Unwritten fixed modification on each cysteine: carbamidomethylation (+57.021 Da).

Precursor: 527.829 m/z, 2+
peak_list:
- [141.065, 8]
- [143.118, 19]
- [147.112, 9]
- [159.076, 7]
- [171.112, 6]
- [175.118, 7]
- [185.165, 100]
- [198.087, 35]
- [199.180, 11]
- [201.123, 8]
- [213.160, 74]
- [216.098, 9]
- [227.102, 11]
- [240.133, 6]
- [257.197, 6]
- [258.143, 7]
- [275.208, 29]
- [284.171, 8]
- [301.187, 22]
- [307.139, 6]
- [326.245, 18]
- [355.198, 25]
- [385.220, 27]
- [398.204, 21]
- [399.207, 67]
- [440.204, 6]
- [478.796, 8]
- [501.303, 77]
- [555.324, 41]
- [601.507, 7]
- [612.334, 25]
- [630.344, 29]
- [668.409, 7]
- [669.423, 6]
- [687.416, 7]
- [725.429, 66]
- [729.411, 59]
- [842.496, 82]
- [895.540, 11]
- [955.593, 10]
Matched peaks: 147.11 y1, 275.21 y2, 501.30 y4, 630.34 y5, 729.41 y6, 842.50 y7, 955.59 y8, 213.16 b2, 326.25 b3, 257.20 y2-H2O, 612.33 y5-H2O, 185.17 a2, 227.10 EP internal, 240.13 EK-H2O internal, 258.14 EK internal, 355.20 PEK internal
Rank 1: VLLVEPEKK
Confidence in the match: confident
Intensity explained: 58%
Bond coverage: 7 of 8
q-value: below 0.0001
Observed mass: 1053.643 Da
Likely interfering peptide: GTGLGLAVTHK (2+), giving 159.08 b2, 216.10 b3, 284.17 y2, 385.22 y3, 555.32 y5, 668.41 y6, 725.43 y7, 895.54 y9

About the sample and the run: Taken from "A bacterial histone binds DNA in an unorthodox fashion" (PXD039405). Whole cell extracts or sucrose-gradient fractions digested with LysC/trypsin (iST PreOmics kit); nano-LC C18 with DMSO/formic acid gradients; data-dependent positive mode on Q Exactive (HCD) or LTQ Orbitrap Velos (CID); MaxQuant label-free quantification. The sample: organism: Bdellovibrio bacteriovorus; material: cells; extract: whole cell extract; method: Q Exactive, HCD, 120 min gradient. Enzyme used for proteolysis: trypsin. Peptide fragmentation: HCD.